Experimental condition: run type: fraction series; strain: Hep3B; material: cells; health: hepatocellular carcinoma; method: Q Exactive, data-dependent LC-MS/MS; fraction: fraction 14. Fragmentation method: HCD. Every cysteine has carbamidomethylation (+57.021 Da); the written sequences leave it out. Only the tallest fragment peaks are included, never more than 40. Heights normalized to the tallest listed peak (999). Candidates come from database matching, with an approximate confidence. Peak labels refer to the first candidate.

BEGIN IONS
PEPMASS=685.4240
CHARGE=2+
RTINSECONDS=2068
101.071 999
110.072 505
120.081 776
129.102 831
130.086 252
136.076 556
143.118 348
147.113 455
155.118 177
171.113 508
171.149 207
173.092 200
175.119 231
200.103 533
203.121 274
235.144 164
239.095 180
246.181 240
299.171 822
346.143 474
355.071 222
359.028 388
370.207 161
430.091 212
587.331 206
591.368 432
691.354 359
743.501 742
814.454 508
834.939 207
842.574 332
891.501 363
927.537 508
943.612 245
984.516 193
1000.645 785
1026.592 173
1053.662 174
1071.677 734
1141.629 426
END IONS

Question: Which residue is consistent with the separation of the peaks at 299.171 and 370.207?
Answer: It works out to 71.036, which fits alanine (A) (residue mass 71.037).

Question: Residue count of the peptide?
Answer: Length: 14 residues.

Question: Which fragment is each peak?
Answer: imm(Q) (101.071); y1-H2O (129.102); b3 (299.171); y10 (1000.645); y7 (743.501); y11 (1071.677); b2 (171.113); y1 (147.113); y12-H2O^2 (591.368); a2 (143.118); y8 (842.574); y1-NH3 (130.086); y9 (943.612); y2 (246.181); y11-H2O (1053.662); b4 (370.207)

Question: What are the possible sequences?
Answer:
1. VAQAGTVGTLLIVK: 99%
Probable co-eluting peptide: VMDVLNIQGVQR, charge 2, m/z 686.37; its peaks: y1 (175.119); b3 (346.143); y7 (814.454); y8 (927.537); y10 (1141.629)